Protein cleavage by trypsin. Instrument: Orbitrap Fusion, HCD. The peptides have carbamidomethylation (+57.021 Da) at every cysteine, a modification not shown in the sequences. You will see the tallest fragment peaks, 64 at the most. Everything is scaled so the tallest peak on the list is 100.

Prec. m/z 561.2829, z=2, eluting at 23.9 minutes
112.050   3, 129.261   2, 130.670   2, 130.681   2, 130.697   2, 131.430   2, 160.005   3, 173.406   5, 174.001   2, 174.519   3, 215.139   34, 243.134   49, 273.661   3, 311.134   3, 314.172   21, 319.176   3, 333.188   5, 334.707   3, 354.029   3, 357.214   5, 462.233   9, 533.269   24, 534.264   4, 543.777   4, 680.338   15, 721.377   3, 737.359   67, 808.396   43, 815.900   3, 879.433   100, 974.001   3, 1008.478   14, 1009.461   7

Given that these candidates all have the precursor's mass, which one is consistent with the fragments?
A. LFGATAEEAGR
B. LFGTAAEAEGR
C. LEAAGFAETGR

C.

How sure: almost certain, 99%
Peak annotations: y9 (879.433) | y7 (737.359) | b2 (243.134) | y8 (808.396) | a2 (215.139) | y5 (533.269) | b3 (314.172) | y6 (680.338) | y10 (1008.478) | y4 (462.233) | y3 (333.188)